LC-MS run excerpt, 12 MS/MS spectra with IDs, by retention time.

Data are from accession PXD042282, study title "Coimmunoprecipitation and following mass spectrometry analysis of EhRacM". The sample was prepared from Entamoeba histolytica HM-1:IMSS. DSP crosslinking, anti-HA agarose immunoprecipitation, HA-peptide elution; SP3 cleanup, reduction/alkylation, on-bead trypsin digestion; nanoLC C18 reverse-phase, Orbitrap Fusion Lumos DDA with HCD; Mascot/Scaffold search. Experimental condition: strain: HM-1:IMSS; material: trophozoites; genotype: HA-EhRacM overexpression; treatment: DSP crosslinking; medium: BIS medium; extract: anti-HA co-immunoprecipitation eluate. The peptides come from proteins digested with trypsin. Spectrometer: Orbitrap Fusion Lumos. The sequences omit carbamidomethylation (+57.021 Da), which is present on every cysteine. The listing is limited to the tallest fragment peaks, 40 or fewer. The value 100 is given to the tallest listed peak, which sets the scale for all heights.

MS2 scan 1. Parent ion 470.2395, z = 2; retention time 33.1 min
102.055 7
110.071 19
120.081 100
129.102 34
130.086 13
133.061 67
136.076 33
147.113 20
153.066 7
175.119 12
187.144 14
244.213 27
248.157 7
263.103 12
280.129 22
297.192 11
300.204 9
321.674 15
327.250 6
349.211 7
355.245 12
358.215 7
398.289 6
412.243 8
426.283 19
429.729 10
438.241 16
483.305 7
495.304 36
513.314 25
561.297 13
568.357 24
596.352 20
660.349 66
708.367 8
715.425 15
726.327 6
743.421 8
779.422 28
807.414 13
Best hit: RVVASM[Oxidation]FN [99%]
Modified residues: oxidation on M6 | Mass error: +0.1 ppm | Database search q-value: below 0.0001
Annotation: 120.08 immonium F; 133.06 y1; 248.16 b5-H2O^2; 263.10 y2-NH3; 280.13 y2; 321.67 b6-H2O^2; 327.25 a3; 355.25 b3; 398.29 a4; 426.28 b4; 438.24 p-CH4SO^2; 495.30 b5-H2O; 513.31 b5; 596.35 b6-CH4SO; 660.35 b6; 743.42 b7-CH4SO; 779.42 a7; 807.41 b7

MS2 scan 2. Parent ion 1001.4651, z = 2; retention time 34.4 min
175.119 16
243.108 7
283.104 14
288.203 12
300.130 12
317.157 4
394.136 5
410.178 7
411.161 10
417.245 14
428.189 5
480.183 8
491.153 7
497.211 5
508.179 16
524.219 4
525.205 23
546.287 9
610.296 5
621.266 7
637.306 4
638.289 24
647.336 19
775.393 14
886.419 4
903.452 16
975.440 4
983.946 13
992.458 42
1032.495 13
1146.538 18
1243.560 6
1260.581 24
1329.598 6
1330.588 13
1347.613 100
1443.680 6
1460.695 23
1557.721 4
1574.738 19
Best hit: QGNQNISNNEQQTEEIR [99%]
Modified residues: none | Mass error: +0.4 ppm | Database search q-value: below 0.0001
Annotation: 175.12 y1; 243.11 int(NQ); 283.10 b3-NH3; 288.20 y2; 300.13 b3; 410.18 b4-H2O; 411.16 b4-NH3; 417.25 y3; 428.19 b4; 524.22 b5-H2O; 525.21 b5-NH3; 546.29 y4; 637.31 b6-H2O; 638.29 b6-NH3; 647.34 y5; 775.39 y6; 886.42 y7-NH3; 903.45 y7; 992.46 p-H2O^2; 1032.50 y8; 1146.54 y9; 1243.56 y10-NH3; 1260.58 y10; 1329.60 y11-H2O; 1330.59 y11-NH3; 1347.61 y11; 1443.68 y12-NH3; 1460.70 y12; 1557.72 y13-NH3; 1574.74 y13

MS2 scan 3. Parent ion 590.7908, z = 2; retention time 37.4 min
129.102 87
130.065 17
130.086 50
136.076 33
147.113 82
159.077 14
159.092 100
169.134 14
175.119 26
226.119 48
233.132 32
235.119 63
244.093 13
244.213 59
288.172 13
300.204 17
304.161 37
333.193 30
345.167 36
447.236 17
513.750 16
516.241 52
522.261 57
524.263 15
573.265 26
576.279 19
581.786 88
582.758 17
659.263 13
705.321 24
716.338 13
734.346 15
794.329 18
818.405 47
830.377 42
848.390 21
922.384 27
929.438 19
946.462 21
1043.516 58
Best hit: HPQIEENWK [99%]
Modified residues: none | Mass error: -0.2 ppm | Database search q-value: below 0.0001
Annotation: 129.10 y1-H2O; 130.09 y1-NH3; 147.11 y1; 159.09 immonium W; 226.12 int(PQ); 235.12 b2; 244.09 int(EN); 333.19 y2; 345.17 b3-H2O; 447.24 y3; 513.75 y8-NH3^2; 522.26 y8^2; 576.28 y4; 581.79 p-H2O^2; 705.32 y5; 716.34 b6-H2O; 734.35 b6; 818.41 y6; 830.38 b7-H2O; 848.39 b7; 929.44 y7-NH3; 946.46 y7; 1043.52 y8

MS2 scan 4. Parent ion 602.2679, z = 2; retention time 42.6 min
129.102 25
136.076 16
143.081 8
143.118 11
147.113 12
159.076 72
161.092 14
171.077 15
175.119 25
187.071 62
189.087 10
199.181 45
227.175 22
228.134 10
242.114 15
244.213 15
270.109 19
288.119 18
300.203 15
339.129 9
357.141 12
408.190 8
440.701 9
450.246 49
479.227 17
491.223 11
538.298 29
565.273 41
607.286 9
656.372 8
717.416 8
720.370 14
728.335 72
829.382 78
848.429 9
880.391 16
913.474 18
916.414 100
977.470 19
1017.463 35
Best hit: DATSTYDFQR [99%]
Modified residues: none | Mass error: +0.7 ppm | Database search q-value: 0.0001
Annotation: 136.08 immonium Y; 159.08 a2; 161.09 int(TS-CO); 171.08 int(TS-H2O); 175.12 y1; 187.07 b2; 189.09 int(TS); 270.11 b3-H2O; 288.12 b3; 357.14 b4-H2O; 450.25 y3; 565.27 y4; 728.34 y5; 829.38 y6; 916.41 y7; 1017.46 y8

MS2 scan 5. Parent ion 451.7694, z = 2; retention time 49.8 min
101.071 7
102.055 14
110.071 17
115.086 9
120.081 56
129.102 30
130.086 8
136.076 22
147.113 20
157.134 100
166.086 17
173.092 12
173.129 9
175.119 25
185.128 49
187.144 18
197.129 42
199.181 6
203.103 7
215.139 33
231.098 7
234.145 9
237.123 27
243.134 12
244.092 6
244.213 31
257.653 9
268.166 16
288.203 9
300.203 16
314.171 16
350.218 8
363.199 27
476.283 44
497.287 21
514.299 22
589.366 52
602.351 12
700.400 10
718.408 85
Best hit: ALEIISTR [99%]
Modified residues: none | Mass error: +1.1 ppm | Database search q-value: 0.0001
Annotation: 102.06 immonium E; 157.13 a2; 175.12 y1; 185.13 b2; 215.14 int(LE-CO); 243.13 int(LE); 314.17 b3; 363.20 y3; 476.28 y4; 589.37 y5; 700.40 y6-H2O; 718.41 y6

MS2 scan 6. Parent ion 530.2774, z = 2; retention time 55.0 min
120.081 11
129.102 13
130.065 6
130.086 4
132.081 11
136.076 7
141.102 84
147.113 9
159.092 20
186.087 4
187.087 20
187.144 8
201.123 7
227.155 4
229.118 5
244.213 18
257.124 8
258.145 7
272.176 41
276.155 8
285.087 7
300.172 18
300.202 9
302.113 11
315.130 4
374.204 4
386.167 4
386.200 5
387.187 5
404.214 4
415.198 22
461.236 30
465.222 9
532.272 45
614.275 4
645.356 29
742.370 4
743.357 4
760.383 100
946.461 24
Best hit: LWDIAGQEK [99%]
Modified residues: none | Mass error: +0.6 ppm | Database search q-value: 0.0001
Annotation: 129.10 y1-H2O; 130.09 y1-NH3; 147.11 y1; 159.09 immonium W; 186.09 int(GQ); 201.12 int(DI-CO); 229.12 int(DI); 257.12 int(AGQ); 258.15 y2-H2O; 272.18 a2; 276.16 y2; 300.17 b2; 302.11 int(WD); 315.13 int(GQE); 386.17 int(AGQE); 386.20 y3-H2O; 387.19 y3-NH3; 404.21 y3; 415.20 b3; 461.24 y4; 465.22 y8-NH3^2; 532.27 y5; 645.36 y6; 742.37 y7-H2O; 743.36 y7-NH3; 760.38 y7; 946.46 y8

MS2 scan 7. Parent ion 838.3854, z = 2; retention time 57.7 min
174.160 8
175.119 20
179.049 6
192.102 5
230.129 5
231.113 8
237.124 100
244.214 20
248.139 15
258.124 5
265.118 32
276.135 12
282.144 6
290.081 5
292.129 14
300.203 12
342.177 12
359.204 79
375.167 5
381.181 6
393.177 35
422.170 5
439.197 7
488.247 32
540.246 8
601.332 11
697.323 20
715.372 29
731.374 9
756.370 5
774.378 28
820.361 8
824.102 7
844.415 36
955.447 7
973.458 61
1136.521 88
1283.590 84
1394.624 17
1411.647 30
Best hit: TYQFYEENIEPSR [99%]
Modified residues: none | Mass error: +2.2 ppm | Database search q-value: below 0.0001
Annotation: 175.12 y1; 237.12 a2; 248.14 int(QF-CO); 265.12 b2; 276.14 int(QF); 292.13 int(YQ); 342.18 y3-NH3; 359.20 y3; 375.17 b3-H2O; 393.18 b3; 439.20 int(YQF); 488.25 y4; 540.25 b4; 601.33 y5; 697.32 y11-H2O^2; 715.37 y6; 844.42 y7; 955.45 y8-H2O; 973.46 y8; 1136.52 y9; 1283.59 y10; 1394.62 y11-NH3; 1411.65 y11

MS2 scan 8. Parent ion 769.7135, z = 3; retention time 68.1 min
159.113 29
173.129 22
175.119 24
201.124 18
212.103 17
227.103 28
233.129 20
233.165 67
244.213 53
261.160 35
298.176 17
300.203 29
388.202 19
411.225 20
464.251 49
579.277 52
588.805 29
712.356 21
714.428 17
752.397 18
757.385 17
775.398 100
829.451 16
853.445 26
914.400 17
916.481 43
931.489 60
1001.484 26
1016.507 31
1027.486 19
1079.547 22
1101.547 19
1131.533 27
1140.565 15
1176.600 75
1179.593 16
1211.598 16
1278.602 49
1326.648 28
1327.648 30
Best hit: SVPEENGASIFPYSDQAQIVR [90%]
Modified residues: none | Mass error: +0.3 ppm | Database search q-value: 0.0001
Annotation: 159.11 a2; 175.12 y1; 588.81 y10^2; 714.43 y6; 829.45 y7; 916.48 y8; 1079.55 y9; 1101.55 y20-H2O^2; 1131.53 b11; 1176.60 y10

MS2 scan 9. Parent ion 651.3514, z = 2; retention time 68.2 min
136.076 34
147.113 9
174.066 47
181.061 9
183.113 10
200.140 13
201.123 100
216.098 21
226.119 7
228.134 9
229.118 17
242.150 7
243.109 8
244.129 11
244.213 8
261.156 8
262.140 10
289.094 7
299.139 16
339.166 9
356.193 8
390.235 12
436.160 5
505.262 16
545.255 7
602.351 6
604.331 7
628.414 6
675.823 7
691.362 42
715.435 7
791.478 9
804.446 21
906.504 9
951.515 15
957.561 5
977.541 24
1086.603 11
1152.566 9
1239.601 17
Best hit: SQEEIIDILNK [90%]
Modified residues: none | Mass error: +0.6 ppm | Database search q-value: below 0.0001
Annotation: 147.11 y1; 216.10 b2; 244.13 y2-NH3; 261.16 y2; 602.35 y5; 715.44 y6; 957.56 y8; 1086.60 y9
Probable second peptide in the scan: YYADYLILNR (2+, m/z 652.34): 628.41 y5; 791.48 y6; 906.50 y7; 977.54 y8

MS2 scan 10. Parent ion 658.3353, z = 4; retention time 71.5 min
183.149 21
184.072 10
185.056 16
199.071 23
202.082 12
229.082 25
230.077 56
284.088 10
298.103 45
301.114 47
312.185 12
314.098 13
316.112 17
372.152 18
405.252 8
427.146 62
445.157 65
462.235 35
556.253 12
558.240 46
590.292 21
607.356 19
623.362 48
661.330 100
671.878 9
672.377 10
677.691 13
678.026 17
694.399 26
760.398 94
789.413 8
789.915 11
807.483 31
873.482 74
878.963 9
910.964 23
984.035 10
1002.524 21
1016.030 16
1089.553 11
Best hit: NDAALDPLGWTGHSGM[Oxidation]AILAPHLTR [90%]
Modified residues: oxidation on M16 | Mass error: +1.9 ppm | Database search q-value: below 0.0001
Annotation: 202.08 a2; 230.08 b2; 284.09 b3-NH3; 301.11 b3; 312.19 y5^2; 372.15 b4; 623.36 y5; 677.69 y19^3; 678.03 y19^3 iso1; 694.40 y6; 789.41 y15^2; 789.92 y15^2 iso1; 807.48 y7; 878.96 y17-CH4SO^2; 910.96 y17^2; 984.04 y19-CH4SO^2; 1016.03 y19^2

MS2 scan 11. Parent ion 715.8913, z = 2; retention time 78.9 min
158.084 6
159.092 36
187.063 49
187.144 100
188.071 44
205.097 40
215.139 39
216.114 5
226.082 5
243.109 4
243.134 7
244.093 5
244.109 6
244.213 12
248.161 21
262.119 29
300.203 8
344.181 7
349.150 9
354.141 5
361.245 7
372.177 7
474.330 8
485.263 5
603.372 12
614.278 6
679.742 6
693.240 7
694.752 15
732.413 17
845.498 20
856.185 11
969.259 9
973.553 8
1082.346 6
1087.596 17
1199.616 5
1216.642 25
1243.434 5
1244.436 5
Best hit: TLENQLEELITK [99%]
Modified residues: none | Mass error: +1.1 ppm | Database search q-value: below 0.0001
Annotation: 187.14 a2; 215.14 b2; 226.08 int(EN-H2O); 243.11 int(NQ); 243.13 int(LE); 244.09 int(EN); 248.16 y2; 344.18 b3; 361.25 y3; 372.18 int(LEE); 474.33 y4; 485.26 int(LEEL); 603.37 y5; 732.41 y6; 845.50 y7; 973.55 y8; 1087.60 y9; 1199.62 y10-NH3; 1216.64 y10

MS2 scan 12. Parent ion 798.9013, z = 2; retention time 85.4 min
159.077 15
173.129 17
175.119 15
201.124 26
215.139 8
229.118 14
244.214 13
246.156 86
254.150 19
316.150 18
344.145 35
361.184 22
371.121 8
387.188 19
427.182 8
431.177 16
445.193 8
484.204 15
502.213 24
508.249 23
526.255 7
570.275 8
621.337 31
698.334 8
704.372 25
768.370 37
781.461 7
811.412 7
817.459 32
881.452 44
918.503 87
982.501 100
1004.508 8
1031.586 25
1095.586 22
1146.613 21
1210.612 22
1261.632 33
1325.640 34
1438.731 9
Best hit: ASLDDITLM[Oxidation]LFDAR [99%]
Modified residues: oxidation on M9 | Mass error: +1.0 ppm | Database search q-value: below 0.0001
Annotation: 159.08 b2; 173.13 int(SL-CO); 175.12 y1; 201.12 int(SL); 215.14 int(IT); 229.12 int(LD); 246.16 y2; 254.15 b3-H2O; 316.15 int(SLD); 344.15 int(LDD); 361.18 y3; 387.19 b4; 431.18 int(SLDD); 445.19 int(DDIT); 484.20 b5-H2O; 502.21 b5; 508.25 y4; 621.34 y5; 698.33 b7-H2O; 704.37 y6-CH4SO; 768.37 y6; 811.41 b8-H2O; 817.46 y7-CH4SO; 881.45 y7; 918.50 y8-CH4SO; 982.50 y8; 1031.59 y9-CH4SO; 1095.59 y9; 1146.61 y10-CH4SO; 1210.61 y10; 1325.64 y11; 1438.73 y12